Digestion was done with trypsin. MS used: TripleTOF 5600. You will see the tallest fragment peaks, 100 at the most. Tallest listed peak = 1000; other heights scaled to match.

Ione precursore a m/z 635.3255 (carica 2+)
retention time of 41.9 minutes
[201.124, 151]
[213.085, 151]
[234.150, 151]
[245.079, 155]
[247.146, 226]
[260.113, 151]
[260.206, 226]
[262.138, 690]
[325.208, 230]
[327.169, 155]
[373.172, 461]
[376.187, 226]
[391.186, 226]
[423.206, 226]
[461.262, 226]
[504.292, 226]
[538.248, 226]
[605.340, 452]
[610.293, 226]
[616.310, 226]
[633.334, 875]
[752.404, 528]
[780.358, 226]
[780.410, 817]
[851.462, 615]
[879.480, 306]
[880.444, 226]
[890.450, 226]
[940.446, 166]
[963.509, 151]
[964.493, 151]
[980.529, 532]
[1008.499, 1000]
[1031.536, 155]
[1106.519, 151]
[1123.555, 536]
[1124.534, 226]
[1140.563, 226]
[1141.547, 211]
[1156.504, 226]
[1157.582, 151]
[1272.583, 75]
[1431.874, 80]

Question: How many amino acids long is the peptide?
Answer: It contains 10 residues.

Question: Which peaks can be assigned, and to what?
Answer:
| m/z | ion |
|---|---|
| 245.079 | int. ED |
| 247.146 | int. FV |
| 262.138 | y2 |
| 373.172 | y3-H2O |
| 376.187 | int. EFV |
| 391.186 | y3 |
| 504.292 | b4 |
| 605.340 | a5 |
| 616.310 | b5-NH3 |
| 633.334 | b5 |
| 780.410 | b6 |
| 879.480 | b7 |
| 980.529 | a8 |
| 1008.499 | b8 |
| 1106.519 | b9-NH3 |
| 1123.555 | b9 |

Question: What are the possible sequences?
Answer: {"RIAYEFVEDK": 0.99}

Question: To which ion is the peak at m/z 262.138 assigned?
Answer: m/z 262.138: y2, the last 2 residues (DK), charge 1+.